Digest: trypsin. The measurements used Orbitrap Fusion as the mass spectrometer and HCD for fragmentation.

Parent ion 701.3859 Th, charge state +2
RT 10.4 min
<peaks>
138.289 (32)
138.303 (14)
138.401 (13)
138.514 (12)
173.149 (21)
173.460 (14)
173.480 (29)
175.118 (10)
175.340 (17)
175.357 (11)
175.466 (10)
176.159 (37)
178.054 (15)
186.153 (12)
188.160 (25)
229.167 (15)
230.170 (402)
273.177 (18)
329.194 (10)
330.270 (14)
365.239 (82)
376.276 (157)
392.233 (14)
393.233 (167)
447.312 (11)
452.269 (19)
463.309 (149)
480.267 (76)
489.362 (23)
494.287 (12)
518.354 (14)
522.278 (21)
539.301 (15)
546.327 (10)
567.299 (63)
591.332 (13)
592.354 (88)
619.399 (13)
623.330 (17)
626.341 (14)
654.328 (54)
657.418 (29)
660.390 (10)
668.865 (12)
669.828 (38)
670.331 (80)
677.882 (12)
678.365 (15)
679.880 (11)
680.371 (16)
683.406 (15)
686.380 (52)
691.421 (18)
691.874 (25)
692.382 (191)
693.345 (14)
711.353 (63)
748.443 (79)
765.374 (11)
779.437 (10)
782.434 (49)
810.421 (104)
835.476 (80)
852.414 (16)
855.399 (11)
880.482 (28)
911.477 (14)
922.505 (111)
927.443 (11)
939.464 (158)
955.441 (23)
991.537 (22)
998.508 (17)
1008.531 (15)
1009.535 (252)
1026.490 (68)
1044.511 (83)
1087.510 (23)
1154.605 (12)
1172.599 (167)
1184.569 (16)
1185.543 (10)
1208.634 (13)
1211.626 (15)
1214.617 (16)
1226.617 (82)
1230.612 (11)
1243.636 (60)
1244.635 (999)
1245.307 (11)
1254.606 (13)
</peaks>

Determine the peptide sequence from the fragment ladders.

The 2+ precursor ion, m/z 701.3859, has neutral mass 1400.757 Da.

y series, read from the C-terminus, beginning at water plus a proton (19.018):
y1 376.276: +357.258 = K(+229.16)
y2 463.309: +87.033 = S
y3 592.354: +129.045 = E
y4 691.421: +99.067 = V
y5 748.443: +57.022 = G
y6 835.476: +87.033 = S
y7 922.505: +87.029 = S
y8 1009.535: +87.030 = S
Step from the last y ion to MH+: 392.23 = Y with the terminal +229.16

With a proton (1.007) as the starting point, the b ladder from the N-terminus reads:
b1 393.233: +392.226 = Y with the terminal +229.16
b2 480.267: +87.034 = S
b3 567.299: +87.032 = S
b4 654.328: +87.029 = S
b5 711.353: +57.025 = G
b6 810.421: +99.068 = V
b7 939.464: +129.043 = E
b8 1026.490: +87.026 = S
Spacing between the final b ion and MH+ minus water: 357.26 = K(+229.16)

matched_peptide = [+229.1629]-YSSSGVESK[+229.1629]; calculated_mass = 1400.755 Da.

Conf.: 99%
Peaks accounted for:
  230.170 whole tag
  1009.535 y8
  692.382 prec-H2O++
  393.233 b1
  939.464 b7
  376.276 y1
  463.309 y2
  922.505 y7
  810.421 b6
  592.354 y3
  365.239 a1
  835.476 y6
  748.443 y5
  480.267 b2
  1026.490 b8
  711.353 b5
  567.299 b3
  654.328 b4
  991.537 y8-H2O
  452.269 a2
  691.421 y4
  998.508 a8
  539.301 a3
  693.345 b5-H2O
  626.341 a4